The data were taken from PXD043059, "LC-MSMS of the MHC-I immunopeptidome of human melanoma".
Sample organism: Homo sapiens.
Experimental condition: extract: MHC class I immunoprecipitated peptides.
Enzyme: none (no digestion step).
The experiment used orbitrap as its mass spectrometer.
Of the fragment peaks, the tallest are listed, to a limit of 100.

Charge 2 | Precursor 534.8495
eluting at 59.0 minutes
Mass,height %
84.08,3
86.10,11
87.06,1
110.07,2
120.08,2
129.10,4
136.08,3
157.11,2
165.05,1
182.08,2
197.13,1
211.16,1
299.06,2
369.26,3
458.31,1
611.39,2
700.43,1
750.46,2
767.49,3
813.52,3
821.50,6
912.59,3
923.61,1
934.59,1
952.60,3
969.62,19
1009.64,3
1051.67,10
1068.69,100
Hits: no peptide assigned
Precursor neutral mass: 1067.684 Da